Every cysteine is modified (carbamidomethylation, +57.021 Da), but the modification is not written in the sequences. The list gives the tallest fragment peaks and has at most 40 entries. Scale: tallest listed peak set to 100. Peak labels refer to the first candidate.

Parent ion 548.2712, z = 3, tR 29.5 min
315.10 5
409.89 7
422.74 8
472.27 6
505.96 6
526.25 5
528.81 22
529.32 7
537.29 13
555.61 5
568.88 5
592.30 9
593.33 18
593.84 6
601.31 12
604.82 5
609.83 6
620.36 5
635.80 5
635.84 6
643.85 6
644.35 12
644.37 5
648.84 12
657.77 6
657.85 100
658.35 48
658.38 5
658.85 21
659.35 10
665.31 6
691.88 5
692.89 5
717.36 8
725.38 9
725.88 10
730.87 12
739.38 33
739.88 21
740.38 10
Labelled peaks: 315.10 b3, 601.31 b6, 422.74 b8++, 472.27 b9++, 528.81 b10++, 593.33 b11++, 657.85 b12++, 739.38 b13++, 648.84 b12-H2O++
Proposed peptide: GKESQAKDVIEEYF (0.99)
Mods: none | Calculated monoisotopic mass: 1641.7886 Da | Intensity explained: 43% | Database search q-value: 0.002 | Protein match: Small ribosomal subunit protein eS12 (RPS12, P25398) | Position in protein: 115-128 | Species: Homo sapiens

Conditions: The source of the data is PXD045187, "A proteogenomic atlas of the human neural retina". The biological source of the sample is Homo sapiens. Conditions of this sample: material: neural retina; clinical group: healthy (no visual impairment). Cleavage enzyme: chymotrypsin. The instrument used was timsTOF Pro 2. Fragments were measured at unit resolution, so match them within 0.5 m/z.